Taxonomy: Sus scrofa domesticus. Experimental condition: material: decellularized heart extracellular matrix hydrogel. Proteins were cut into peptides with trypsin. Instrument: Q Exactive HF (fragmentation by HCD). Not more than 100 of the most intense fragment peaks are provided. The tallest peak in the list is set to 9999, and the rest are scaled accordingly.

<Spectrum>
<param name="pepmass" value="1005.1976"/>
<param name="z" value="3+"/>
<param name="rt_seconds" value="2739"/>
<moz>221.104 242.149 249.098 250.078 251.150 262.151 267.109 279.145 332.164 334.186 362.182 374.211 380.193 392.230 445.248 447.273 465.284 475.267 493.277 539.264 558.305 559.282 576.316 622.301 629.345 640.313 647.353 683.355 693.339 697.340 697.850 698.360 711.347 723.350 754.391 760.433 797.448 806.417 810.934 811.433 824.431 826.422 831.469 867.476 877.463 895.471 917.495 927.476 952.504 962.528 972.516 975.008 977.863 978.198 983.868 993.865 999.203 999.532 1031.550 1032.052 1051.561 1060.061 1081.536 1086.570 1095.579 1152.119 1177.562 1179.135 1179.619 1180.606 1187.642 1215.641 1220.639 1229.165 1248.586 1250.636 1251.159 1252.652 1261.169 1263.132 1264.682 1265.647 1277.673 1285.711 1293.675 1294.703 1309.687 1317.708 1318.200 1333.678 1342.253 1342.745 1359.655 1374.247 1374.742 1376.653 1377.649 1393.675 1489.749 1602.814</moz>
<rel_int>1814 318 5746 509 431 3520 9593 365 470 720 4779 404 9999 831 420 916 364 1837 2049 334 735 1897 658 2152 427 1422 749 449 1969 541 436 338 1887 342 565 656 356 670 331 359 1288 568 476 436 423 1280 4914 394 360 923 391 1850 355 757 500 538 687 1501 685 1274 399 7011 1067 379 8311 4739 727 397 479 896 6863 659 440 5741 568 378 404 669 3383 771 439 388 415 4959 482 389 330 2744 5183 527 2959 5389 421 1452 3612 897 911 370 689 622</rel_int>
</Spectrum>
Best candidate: EHLLM(+15.99)ALAGIDTLLIQASYTQRPAESR (very strong)
Theoretical neutral mass: 3012.5703 Da | Share of listed intensity explained: 79% | Backbone bonds with an ion: 13 of 26 | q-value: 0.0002 | Order taken from the database: E1-H2, T12-I15, Q16-R22, P23-E25, S26-R27
Peak identities: 242.149 (internal IQ), 249.098 (b2-H2O), 251.150 (internal HL), 262.151 (y2), 267.109 (b2), 332.164 (internal LM(+15.99)A), 362.182 (b3-H2O), 374.211 (internal LLM(+15.99)), 380.193 (b3), 445.248 (internal LLM(+15.99)A), 465.284 (a4), 475.267 (b4-H2O), 493.277 (b4), 559.282 (y5), 576.316 (b5-CH4SO), 622.301 (b5-H2O), 640.313 (b5), 647.353 (b6-CH4SO), 683.355 (a6), 693.339 (b6-H2O), 697.340 (y12²⁺), 698.360 (y6-NH3), 711.347 (b6), 760.433 (b7-CH4SO), 806.417 (b7-H2O), 824.431 (b7), 826.422 (y7-NH3), 831.469 (b8-CH4SO), 867.476 (a8), 877.463 (b8-H2O), 895.471 (b8), 917.495 (y16²⁺), 927.476 (y8-NH3), 952.504 (b9), 975.008 (y17²⁺), 983.868 (prec-CH4SO³⁺), 999.203 (prec-H2O³⁺), 999.532 (prec-NH3³⁺), 1031.550 (y18²⁺), 1032.052 (y18²⁺ iso1), 1060.061 (y19²⁺), 1086.570 (y20-H2O²⁺), 1095.579 (y20²⁺), 1152.119 (y21²⁺), 1177.562 (y10-NH3), 1179.135 (y22-NH3²⁺), 1180.606 (b11), 1187.642 (y22²⁺), 1229.165 (y23-CH4SO²⁺), 1248.586 (y11-NH3), 1252.652 (y23-NH3²⁺), 1261.169 (y23²⁺), 1317.708 (y24²⁺), 1318.200 (y24²⁺ iso1), 1374.247 (y25²⁺), 1374.742 (y25²⁺ iso1), 1376.653 (y12-NH3), 1377.649 (y12-NH3 iso1), 1393.675 (y12), 1489.749 (y13-NH3), 1602.814 (y14-NH3)